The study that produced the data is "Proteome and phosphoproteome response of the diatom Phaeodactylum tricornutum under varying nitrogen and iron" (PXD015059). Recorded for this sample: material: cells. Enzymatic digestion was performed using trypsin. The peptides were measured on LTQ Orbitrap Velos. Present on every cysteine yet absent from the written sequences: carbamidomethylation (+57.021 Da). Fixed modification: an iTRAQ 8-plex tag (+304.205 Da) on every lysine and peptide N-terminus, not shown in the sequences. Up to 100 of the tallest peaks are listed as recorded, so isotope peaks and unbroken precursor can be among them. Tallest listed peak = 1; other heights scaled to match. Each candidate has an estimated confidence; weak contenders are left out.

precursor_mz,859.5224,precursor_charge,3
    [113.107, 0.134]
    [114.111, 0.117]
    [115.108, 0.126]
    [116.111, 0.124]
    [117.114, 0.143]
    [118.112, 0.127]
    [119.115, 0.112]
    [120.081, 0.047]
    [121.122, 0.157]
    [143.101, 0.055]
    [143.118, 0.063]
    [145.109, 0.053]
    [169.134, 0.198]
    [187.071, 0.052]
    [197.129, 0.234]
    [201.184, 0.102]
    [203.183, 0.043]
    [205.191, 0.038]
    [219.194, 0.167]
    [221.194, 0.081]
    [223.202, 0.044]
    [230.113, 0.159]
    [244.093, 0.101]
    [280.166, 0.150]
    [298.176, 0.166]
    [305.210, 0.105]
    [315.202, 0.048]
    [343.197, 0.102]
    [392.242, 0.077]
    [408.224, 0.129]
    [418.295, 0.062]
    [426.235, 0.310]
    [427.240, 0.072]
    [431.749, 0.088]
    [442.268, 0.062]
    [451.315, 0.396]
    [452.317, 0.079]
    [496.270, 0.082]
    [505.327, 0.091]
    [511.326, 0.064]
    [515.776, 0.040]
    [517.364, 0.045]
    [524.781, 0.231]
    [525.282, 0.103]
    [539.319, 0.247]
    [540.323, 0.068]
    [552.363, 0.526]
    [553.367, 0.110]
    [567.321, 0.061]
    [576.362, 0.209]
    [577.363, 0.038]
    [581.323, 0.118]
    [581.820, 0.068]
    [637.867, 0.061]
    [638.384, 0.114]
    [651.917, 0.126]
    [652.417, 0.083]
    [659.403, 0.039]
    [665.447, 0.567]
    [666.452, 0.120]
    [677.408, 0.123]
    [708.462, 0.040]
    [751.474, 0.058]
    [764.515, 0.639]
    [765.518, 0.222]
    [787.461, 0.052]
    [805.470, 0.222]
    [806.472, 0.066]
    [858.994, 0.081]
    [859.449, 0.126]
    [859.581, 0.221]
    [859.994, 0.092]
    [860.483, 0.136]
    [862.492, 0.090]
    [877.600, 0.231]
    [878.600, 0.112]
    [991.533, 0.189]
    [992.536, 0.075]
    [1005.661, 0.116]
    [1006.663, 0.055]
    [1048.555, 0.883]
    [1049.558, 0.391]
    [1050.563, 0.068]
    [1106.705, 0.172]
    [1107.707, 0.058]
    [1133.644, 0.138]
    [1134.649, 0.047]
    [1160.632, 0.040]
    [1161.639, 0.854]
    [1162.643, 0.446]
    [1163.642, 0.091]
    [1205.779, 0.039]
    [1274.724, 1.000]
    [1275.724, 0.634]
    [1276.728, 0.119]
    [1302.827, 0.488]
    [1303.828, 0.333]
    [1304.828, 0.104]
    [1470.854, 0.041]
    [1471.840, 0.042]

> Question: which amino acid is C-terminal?
Lysine, written K.

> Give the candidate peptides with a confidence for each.
* SLATQGEGIIPVTQIVLTK: almost certain, 99%

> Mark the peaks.
ion	m/z
y1 +K	451.315
y2 +T	552.363
y3 +L	665.447
y4 +V	764.515
y5 +I	877.600
y6 +Q	1005.661
y7 +T	1106.705
y8 +V	1205.779
y9 +P	1302.827
y9^2+	651.917
y10^2+ +I	708.462
b1 +S	392.242
b2 +L	505.327
b3 +A	576.362
b4 +T	677.408
b5 +Q	805.470
b6 +G	862.492
b7 +E	991.533
b8 +G	1048.555
b9 +I	1161.639
b10 +I	1274.724
b12 +PV	1470.854
b4-H2O	659.403
b5-H2O	787.461
a9	1133.644
internal-PV-CO	169.134
internal-GE	187.071
internal-PV	197.129
internal-TQ	230.113
internal-GEG	244.093
internal-PVT-H2O	280.166
internal-PVT	298.176
internal-TQI	343.197
internal-PVTQ	426.235
internal-VTQI	442.268
internal-PVTQI	539.319
internal-PVTQIV	638.384
tag ion	305.210
reporter ion	113.107
reporter ion	114.111
reporter ion	115.108
reporter ion	116.111
reporter ion	117.114
reporter ion	118.112
reporter ion	119.115
reporter ion	121.122
internal-PVTQ M+1	427.240
y1 M+1	452.317
internal-PVTQI M+1	540.323
y2 M+1	553.367
b3 M+1	577.363
y9^2+ M+1	652.417
y3 M+1	666.452
y4 M+1	765.518
b5 M+1	806.472
y5 M+1	878.600
b7 M+1	992.536
y6 M+1	1006.663
b8 M+1	1049.558
b8 M+2	1050.563
y7 M+1	1107.707
a9 M+1	1134.649
b9 M+1	1162.643
b9 M+2	1163.642
b10 M+1	1275.724
b10 M+2	1276.728
y9 M+1	1303.828
y9 M+2	1304.828

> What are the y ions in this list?
y1, y2, y3, y4, y5, y6, y7, y8, y9 and y10.

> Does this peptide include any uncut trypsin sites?
Missed sites: 0.